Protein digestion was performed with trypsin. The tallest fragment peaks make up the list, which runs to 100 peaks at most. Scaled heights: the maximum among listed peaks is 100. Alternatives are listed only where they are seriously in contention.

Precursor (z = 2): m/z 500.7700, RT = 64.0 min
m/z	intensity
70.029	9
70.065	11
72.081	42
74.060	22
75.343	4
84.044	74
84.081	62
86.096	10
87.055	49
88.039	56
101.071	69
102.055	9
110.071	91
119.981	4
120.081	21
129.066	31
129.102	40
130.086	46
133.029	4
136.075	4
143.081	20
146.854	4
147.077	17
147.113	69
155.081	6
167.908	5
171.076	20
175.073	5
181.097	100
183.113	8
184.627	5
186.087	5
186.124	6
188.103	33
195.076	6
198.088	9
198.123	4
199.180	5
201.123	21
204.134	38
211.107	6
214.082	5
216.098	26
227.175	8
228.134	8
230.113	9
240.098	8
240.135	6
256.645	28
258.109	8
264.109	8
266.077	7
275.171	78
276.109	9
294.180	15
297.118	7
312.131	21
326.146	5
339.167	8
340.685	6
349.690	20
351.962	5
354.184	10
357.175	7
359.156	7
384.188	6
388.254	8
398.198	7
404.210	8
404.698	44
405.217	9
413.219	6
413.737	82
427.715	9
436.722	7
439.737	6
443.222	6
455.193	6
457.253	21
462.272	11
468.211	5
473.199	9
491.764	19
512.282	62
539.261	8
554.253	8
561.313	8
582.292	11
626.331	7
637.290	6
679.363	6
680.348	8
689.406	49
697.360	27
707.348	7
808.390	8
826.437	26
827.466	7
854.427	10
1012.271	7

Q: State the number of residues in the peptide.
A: 9 residues.

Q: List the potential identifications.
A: SSHARPAFK (confidence 98%)

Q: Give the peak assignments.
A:
70.07  imm(P)
84.08  imm(K-NH3)
110.07  imm(H)
120.08  imm(F)
129.10  y1-H2O
130.09  y1-NH3
147.08  a2
147.11  y1
175.07  b2
294.18  y2
312.13  b3
354.18  b7(2+)
405.22  y7-NH3(2+)
413.74  y7(2+)
427.72  b8(2+)
457.25  y8(2+)
462.27  y4
491.76  precursor-H2O(2+)
539.26  b5
679.36  a7
689.41  y6
707.35  b7
854.43  b8